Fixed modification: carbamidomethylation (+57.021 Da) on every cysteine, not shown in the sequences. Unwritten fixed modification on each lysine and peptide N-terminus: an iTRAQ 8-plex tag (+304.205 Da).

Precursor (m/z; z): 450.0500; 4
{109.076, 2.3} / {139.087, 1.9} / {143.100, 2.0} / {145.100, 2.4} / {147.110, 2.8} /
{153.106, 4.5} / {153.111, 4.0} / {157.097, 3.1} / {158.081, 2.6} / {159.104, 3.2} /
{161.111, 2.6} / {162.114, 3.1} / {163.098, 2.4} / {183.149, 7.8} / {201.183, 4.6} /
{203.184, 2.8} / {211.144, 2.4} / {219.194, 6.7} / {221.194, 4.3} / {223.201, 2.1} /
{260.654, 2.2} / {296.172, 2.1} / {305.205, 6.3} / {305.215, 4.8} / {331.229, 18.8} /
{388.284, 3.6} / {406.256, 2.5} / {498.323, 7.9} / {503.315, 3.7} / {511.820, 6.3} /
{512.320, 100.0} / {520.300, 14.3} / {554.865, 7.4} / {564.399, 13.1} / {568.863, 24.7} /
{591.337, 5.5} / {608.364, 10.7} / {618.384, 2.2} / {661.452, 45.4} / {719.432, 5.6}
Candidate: TGGAKLPLK
Posterior probability: 0.98
Modified residues: only the fixed ones
Precursor mass error: +3.2 ppm
Explained intensity: 69%
Neutral mass: 1796.171 Da
Order taken from the database: L8-K9
Labelled peaks: 564.399 -> y(2), 661.452 -> y(3), 331.229 -> y(3) 2+, 406.256 -> b(1), 520.300 -> b(3), 591.337 -> b(4), 512.320 -> b(5) 2+, 568.863 -> b(6) 2+, 503.315 -> b(5)-H2O 2+, 183.149 -> int LP-CO, 211.144 -> int LP, 618.384 -> int GGAK, 305.215 -> tag ion

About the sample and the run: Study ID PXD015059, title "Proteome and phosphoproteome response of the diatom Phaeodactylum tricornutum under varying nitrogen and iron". The specimen is from Phaeodactylum tricornutum. Recorded for this sample: material: cells; fraction: fraction 2. The mass spectrometer used for acquisition was LTQ Orbitrap Velos.